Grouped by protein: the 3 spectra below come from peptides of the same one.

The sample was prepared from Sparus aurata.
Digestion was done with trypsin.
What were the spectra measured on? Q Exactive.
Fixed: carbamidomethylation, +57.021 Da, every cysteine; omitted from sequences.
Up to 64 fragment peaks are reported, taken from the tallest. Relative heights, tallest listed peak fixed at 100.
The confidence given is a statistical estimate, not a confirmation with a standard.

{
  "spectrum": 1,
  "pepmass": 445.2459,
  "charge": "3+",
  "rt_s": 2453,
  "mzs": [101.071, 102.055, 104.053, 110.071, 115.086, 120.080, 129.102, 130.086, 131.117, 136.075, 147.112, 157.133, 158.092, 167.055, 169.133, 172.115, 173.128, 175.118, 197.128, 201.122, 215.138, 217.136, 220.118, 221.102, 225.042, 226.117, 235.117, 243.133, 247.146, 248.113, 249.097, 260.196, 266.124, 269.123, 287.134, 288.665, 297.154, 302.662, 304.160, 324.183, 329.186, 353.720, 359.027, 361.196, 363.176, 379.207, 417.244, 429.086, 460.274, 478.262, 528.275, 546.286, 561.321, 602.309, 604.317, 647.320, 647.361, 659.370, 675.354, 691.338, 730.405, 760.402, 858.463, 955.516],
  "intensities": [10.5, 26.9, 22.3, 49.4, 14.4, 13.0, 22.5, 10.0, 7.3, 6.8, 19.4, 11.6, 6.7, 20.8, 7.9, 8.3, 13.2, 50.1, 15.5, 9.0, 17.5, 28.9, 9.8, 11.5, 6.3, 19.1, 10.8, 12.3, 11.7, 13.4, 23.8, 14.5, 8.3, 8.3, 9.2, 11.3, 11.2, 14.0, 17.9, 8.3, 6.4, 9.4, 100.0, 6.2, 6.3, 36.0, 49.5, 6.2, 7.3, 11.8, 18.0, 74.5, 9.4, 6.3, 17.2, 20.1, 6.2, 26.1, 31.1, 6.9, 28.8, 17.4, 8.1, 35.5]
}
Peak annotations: 175.118 y1; 304.160 y2; 417.244 y3; 546.286 y4; 659.370 y5; 730.405 y6; 858.463 y7; 955.516 y8; 478.262 y8++; 379.207 b3; 604.317 b5; 302.662 b5++; 675.354 b6; 158.092 y1-NH3; 287.134 y2-NH3; 528.275 y4-H2O; 602.309 y10-NH3++; 361.196 b3-H2O; 647.361 a6; 215.138 int LE-CO; 226.117 int PQ; 235.117 int HP; 243.133 int LE; 266.124 int QH; 297.154 int PQA; 363.176 int QHP; 101.071 Q immonium; 102.055 E immonium; 110.071 H immonium
Sequence: LQHPQALEIER
Estimated confidence: 0.99

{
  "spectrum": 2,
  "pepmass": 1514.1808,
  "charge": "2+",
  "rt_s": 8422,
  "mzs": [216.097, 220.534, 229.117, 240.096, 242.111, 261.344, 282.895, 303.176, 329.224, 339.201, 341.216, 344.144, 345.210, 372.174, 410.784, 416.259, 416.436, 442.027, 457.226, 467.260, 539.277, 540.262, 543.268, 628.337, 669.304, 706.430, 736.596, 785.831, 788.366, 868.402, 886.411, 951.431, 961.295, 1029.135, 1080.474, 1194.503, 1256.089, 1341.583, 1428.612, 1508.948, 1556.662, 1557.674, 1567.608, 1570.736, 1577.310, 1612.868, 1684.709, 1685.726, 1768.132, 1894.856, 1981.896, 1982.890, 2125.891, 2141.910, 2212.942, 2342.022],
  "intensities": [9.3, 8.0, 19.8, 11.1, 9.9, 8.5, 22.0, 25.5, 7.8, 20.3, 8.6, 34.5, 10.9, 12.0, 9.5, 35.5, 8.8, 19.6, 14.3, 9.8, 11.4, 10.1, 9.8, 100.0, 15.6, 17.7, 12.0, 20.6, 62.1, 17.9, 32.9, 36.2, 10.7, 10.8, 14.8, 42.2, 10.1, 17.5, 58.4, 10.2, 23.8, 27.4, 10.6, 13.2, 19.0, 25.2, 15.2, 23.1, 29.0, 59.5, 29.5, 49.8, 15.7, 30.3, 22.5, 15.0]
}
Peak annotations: 303.176 y2; 416.259 y3; 628.337 y5; 788.366 y6; 951.431 y7; 1080.474 y8; 1194.503 y9; 1341.583 y10; 1428.612 y11; 1556.662 y12; 1684.709 y13; 1894.856 y15; 1981.896 y16; 2141.910 y17; 2212.942 y18; 229.117 b2; 344.144 b3; 457.226 b4; 886.411 b8; 540.262 b5-H2O; 669.304 b6-H2O; 868.402 b8-H2O; 216.097 int QS; 339.201 int PLQ; 467.260 int PLQQ; 1557.674 y12 M+1; 1685.726 y13 M+1; 1982.890 y16 M+1
Sequence: DLDLTEQACSPLQQSFNEYCPDIQR
Estimated confidence: 0.99

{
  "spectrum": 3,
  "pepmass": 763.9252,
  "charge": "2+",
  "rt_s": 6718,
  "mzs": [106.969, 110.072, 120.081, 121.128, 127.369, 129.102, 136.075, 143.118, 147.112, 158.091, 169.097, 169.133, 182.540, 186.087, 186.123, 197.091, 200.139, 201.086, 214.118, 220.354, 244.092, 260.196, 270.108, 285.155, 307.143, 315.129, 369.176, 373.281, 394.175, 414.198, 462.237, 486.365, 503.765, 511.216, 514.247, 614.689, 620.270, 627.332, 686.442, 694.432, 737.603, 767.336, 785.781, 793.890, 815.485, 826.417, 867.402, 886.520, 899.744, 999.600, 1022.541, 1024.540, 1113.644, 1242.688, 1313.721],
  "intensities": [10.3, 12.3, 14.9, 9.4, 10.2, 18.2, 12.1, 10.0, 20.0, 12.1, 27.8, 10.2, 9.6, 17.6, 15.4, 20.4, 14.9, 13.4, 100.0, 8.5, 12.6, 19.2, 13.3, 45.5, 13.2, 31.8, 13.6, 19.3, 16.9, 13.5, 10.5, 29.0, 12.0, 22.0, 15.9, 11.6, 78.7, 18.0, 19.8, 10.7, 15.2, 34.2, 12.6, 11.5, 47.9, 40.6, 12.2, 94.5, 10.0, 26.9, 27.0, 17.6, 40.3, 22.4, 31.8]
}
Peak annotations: 147.112 y1; 260.196 y2; 373.281 y3; 486.365 y4; 686.442 y6; 815.485 y7; 886.520 y8; 999.600 y9; 1113.644 y10; 1242.688 y11; 1313.721 y12; 214.118 b2; 285.155 b3; 414.198 b4; 129.102 y1-H2O; 197.091 b2-NH3; 511.216 b5-NH3; 186.123 a2; 158.091 int NA-CO; 186.087 int NA; 201.086 int AE; 244.092 int EN; 315.129 int NAE
Sequence: VNAENLAEAELLLK
Estimated confidence: 0.99

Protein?
Envoplakin-like (LOC115575925, A0A671U1Y1).